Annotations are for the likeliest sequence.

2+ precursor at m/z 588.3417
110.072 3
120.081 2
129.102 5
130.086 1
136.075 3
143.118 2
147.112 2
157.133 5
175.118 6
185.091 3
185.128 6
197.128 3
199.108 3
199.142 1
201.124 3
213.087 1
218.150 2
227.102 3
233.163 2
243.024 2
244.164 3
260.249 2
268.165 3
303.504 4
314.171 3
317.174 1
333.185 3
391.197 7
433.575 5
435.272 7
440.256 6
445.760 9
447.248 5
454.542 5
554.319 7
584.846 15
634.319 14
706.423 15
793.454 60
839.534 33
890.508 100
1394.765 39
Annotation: 120.08 F immonium, 157.13 a2, 175.12 y1, 185.09 int(PS), 185.13 b2, 199.11 int(TP), 268.17 b3-H2O, 435.27 y3, 445.76 y8^2, 706.42 y6, 793.45 y7, 890.51 y8
Interpretation: LATPSGTIFLR
Assignment confidence: firm
Also possible: none found
Mods: none | Mass error: -1.8 ppm | Intensity explained: 54% | Bonds covered: 6 of 10 | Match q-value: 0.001 | Source protein: PH domain-containing protein (CHLRE_16g653700v5, A0A2K3CT15) | Residues: 332-342 | Neutral mass: 1174.669 Da

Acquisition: Source organism: Chlamydomonas reinhardtii. Enzyme used for proteolysis: trypsin. Recorded on Q Exactive HF.